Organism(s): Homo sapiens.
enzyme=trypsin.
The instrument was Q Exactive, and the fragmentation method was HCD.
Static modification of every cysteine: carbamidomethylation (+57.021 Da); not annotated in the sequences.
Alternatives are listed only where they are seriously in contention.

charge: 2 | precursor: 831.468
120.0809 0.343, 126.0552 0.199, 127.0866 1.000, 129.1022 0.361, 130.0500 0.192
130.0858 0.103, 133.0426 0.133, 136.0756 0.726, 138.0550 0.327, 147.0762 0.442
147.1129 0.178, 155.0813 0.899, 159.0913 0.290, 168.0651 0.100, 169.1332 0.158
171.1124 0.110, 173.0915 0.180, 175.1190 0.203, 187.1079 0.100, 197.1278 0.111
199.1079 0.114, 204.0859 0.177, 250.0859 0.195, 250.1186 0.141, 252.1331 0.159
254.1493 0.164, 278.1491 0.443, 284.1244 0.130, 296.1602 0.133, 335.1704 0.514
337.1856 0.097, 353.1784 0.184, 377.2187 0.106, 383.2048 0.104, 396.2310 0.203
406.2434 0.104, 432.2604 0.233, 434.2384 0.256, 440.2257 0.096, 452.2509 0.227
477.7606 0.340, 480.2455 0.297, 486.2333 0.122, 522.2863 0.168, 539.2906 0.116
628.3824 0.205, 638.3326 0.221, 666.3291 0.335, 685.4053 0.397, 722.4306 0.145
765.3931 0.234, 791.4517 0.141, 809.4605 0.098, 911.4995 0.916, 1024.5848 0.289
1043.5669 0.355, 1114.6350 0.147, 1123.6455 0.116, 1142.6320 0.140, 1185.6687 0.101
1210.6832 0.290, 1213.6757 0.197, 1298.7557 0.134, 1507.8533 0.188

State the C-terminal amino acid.
K = lysine.

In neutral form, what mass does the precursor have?
The m/z less the proton mass (1.00728), all multiplied by 2, is 1660.921 Da.

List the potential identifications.
GPPTVSVLPEGPVWVK, probability 99%

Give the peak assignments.
| m/z | ion |
|---|---|
| 147.1129 | y1 |
| 432.2604 | y3 |
| 628.3824 | y5 |
| 685.4053 | y6 |
| 911.4995 | y8 |
| 1024.5848 | y9 |
| 1123.6455 | y10 |
| 1210.6832 | y11 |
| 1507.8533 | y14 |
| 155.0813 | b2 |
| 252.1331 | b3 |
| 353.1784 | b4 |
| 452.2509 | b5 |
| 129.1022 | y1-18 |
| 130.0858 | y1-17 |
| 335.1704 | b4-18 |
| 434.2384 | b5-18 |
| 127.0866 | a2 |
| 169.1332 | PV-28 internal |
| 171.1124 | PT-28 internal |
| 187.1079 | VS internal |
| 197.1278 | PV internal |
| 199.1079 | PT internal |
| 254.1493 | GPV internal |
| 278.1491 | PPT-18 internal |
| 284.1244 | PEG internal |
| 296.1602 | PPT internal |
| 383.2048 | PVW internal |
| 480.2455 | PEGPV internal |
| 666.3291 | PEGPVW internal |
| 159.0913 | imm(W) |

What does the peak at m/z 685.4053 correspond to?
The ion at m/z 685.4053 is y6, corresponding to the last 6 residues (GPVWVK), charge 1+.

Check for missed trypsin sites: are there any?
No, none.

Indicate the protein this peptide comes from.
Basement membrane-specific heparan sulfate proteoglycan core protein (HSPG2, P98160), residues 3110 to 3125.

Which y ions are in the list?
y1, y3, y5, y6, y8, y9, y10, y11 and y14.